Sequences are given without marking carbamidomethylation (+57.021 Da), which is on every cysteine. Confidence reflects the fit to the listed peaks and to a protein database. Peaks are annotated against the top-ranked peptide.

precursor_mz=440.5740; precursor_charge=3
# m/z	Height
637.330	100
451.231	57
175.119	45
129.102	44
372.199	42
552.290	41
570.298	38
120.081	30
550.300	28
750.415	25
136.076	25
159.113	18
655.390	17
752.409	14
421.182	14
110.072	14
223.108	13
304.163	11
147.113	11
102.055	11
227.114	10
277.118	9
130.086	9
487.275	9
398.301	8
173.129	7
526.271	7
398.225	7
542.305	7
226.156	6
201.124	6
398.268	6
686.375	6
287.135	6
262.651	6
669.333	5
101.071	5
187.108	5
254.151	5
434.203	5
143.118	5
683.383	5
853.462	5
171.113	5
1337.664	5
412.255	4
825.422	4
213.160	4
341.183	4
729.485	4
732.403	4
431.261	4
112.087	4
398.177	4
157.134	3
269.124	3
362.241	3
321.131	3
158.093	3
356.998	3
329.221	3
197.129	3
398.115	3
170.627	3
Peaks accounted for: 175.119: y1, 304.163: y2, 451.231: y3, 550.300: y4, 637.330: y5, 750.415: y6, 372.199: b3, 570.298: b5, 683.383: b6, 158.093: y1-NH3, 287.135: y2-NH3, 434.203: y3-NH3, 732.403: y6-H2O, 227.114: b2-NH3, 552.290: b5-H2O, 752.409: b7-H2O, 542.305: a5, 655.390: a6, 159.113: internal SV-CO, 173.129: internal IS-CO, 187.108: internal SV, 201.124: internal IS, 277.118: internal FE, 101.071: imm. Q, 102.055: imm. E, 112.087: imm. R-NH3, 120.081: imm. F
Candidates, best first:
* SRQPTISVFER 99%
Formula: C57H94N18O18; Precursor error: +0.6 ppm; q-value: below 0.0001

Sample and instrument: Sample organism: Schistosoma mansoni. Conditions of this sample: material: esophageal fragment; time: adult, 45 days after mouse infection. The peptides come from proteins digested with trypsin.